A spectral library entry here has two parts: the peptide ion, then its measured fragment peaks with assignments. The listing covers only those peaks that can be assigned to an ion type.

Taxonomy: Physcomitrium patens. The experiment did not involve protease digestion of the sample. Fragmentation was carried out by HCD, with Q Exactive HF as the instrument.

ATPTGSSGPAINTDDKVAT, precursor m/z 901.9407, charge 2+
145.097 <3> a2
171.113 <4> VA internal
173.092 <6> b2
199.108 <8> TP internal
256.129 <4> PTG internal
343.162 <6> PTGS internal
410.204 <3> b5-H2O
418.267 <4> y4
430.194 <3> PTGSS internal
497.236 <4> b6-H2O
515.247 <3> b6
533.294 <5> y5
584.269 <5> b7-H2O
641.290 <4> b8-H2O
659.303 <3> b8
749.368 <5> y7
797.890 <7> b17-H2O++
806.895 <20> b17++
815.901 <100> y17++
833.410 <3> b18-H2O++
845.400 <4> y8-H2O
863.412 <18> y8
866.424 <3> y18++
892.937 <8> parent-H2O++
922.463 <4> b11-H2O
940.475 <7> b11
976.495 <4> y9
1144.585 <16> y11
1201.607 <15> y12
1288.639 <14> y13
1375.671 <8> y14
1432.693 <15> y15
1533.741 <6> y16
1630.791 <8> y17
Conf.: confident, 99%

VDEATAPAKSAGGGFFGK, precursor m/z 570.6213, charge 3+
147.113 <5> y1
169.097 <18> AP internal
173.091 <7> AT internal
187.107 <30> a2
201.086 <6> EA internal
204.134 <12> y2
215.102 <51> b2
245.077 <12> DE internal
297.192 <12> PAK internal
316.114 <13> DEA internal
344.145 <16> b3
351.202 <9> y3
415.182 <5> b4
478.253 <10> y10++
553.297 <5> y12-H2O++
562.299 <100> y12++
597.817 <40> y13++
612.316 <4> y6
648.341 <39> y14++
669.335 <22> y7
674.855 <7> y15-H2O++
683.860 <38> y15++
739.377 <20> y16-H2O++
748.381 <83> y16++
796.888 <10> y17-H2O++
805.895 <69> y17++
806.397 <77> y17++ isotope
827.407 <34> y9
955.500 <9> y10
1026.539 <8> y11
1123.590 <47> y12
1194.623 <7> y13
Conf.: confident, 99%

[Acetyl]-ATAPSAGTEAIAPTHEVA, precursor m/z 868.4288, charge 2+
185.092 <7> PS internal
197.092 <61> b2-H2O
215.103 <40> b2
238.119 <18> APS-H2O internal
256.129 <8> APS internal
258.145 <7> a3
267.109 <5> HE internal
268.130 <69> b3-H2O
286.140 <50> b3
313.151 <12> PSAG internal
383.193 <7> b4
414.199 <10> PSAGT internal
452.215 <8> b5-H2O
455.226 <14> y4
465.210 <18> PTHE internal
523.252 <17> b6-H2O
543.242 <10> PSAGTE internal
556.275 <5> y5
564.279 <26> PTHEV internal
598.284 <6> b7
635.316 <24> y6-H2O
653.327 <84> y6
716.859 <13> y15-H2O++
724.364 <69> y7
725.864 <44> y15++
761.383 <5> y16++
810.364 <10> b9-H2O
819.438 <5> y8-H2O
837.448 <14> y8
881.405 <8> b10-H2O
899.416 <7> b10
908.485 <20> y9
1037.529 <13> y10
1138.577 <11> y11
1177.585 <7> y12-H2O
1195.597 <40> y12
1266.635 <13> y13
1353.666 <13> y14
1432.709 <15> y15-H2O
1450.719 <100> y15
Conf.: confident, 99%

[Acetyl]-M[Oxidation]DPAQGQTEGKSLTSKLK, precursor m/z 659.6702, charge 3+
162.058 <4> a1
169.097 <3> PA internal
185.092 <3> DP-CO internal
186.124 <3> GK internal
190.053 <63> b1
213.087 <6> DP internal
241.082 <7> b2-CH4SO
260.197 <3> y2
284.124 <6> DPA internal
287.070 <3> b2-H2O
297.156 <5> PAQ internal
305.081 <15> b2
402.133 <3> b3
412.183 <6> DPAQ internal
473.169 <2> b4
481.307 <3> y9++
558.313 <29> y16+++
576.373 <3> y5
596.351 <4> y11++
596.655 <11> y17+++
638.338 <15> parent-CH4SO+++
653.665 <3> parent-H2O+++
679.882 <2> y13-H2O++
680.385 <2> y13-NH3++
688.891 <24> y13++
689.456 <2> y6
743.916 <4> y14-H2O++
744.410 <9> y14-NH3++
752.921 <15> y14++
776.488 <6> y7
788.439 <19> y15++
827.959 <5> y16-H2O++
828.457 <7> y16-NH3++
836.965 <100> y16++
885.472 <7> y17-H2O++
885.971 <10> y17-NH3++
894.479 <73> y17++
961.604 <6> y9
1090.646 <3> y10
1191.693 <5> y11
1376.771 <5> y13
Conf.: confident, 99%